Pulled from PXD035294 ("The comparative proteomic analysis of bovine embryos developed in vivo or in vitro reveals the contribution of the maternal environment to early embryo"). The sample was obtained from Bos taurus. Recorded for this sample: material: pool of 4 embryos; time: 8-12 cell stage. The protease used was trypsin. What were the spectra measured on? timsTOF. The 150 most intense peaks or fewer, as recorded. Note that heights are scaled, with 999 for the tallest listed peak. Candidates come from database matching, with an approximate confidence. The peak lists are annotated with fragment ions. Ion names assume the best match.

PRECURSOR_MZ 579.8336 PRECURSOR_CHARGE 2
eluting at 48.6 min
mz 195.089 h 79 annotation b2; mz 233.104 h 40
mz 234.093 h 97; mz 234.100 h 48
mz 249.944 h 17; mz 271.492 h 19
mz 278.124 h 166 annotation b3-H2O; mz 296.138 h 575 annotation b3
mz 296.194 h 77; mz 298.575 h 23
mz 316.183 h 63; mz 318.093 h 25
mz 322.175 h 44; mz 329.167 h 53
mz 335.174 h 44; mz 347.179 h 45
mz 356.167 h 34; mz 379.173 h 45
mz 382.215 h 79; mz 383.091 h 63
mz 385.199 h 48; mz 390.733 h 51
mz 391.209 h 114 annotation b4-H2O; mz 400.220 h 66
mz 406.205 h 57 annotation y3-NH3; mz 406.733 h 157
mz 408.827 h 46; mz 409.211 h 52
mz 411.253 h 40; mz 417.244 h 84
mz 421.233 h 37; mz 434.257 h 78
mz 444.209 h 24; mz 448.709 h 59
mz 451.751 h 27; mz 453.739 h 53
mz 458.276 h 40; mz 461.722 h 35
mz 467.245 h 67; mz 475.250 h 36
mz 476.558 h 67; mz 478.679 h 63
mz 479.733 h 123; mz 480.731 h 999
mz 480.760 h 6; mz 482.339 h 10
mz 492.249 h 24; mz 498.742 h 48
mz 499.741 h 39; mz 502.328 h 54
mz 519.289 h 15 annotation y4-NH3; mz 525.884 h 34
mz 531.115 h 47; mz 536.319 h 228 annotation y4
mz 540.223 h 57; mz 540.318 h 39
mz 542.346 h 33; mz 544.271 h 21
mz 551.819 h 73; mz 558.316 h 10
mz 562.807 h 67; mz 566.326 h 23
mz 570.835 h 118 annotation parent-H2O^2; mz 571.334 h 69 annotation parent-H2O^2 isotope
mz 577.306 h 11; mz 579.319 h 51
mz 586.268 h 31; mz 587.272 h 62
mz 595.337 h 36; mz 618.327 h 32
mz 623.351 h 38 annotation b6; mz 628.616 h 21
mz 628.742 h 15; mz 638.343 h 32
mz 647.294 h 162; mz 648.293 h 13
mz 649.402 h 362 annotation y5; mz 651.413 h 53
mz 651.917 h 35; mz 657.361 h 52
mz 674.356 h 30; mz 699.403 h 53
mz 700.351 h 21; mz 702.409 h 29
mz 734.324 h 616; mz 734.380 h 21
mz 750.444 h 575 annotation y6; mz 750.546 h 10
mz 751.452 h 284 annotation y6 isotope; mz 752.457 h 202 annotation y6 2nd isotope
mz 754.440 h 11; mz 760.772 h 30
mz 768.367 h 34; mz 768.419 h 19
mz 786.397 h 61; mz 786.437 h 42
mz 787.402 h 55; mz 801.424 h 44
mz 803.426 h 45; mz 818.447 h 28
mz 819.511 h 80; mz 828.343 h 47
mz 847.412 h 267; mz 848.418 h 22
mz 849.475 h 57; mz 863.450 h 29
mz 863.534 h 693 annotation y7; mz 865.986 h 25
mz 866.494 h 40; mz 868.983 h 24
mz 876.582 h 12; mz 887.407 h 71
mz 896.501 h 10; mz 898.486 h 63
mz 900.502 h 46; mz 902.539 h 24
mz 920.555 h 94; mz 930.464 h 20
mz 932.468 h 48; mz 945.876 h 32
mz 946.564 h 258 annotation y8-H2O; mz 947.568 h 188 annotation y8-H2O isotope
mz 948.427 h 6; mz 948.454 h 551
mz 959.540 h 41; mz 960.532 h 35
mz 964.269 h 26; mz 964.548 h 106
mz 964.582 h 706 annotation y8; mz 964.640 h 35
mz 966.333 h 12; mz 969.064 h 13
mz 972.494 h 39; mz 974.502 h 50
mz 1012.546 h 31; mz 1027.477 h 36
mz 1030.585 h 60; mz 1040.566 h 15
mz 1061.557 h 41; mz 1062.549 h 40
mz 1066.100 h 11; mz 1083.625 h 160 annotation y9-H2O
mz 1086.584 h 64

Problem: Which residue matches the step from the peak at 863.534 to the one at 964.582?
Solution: The two peaks differ by 101.048; this matches threonine (T), residue mass 101.048.

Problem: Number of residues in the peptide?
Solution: 10 residues long.

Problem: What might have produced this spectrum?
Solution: GHTLTLIFTR, confident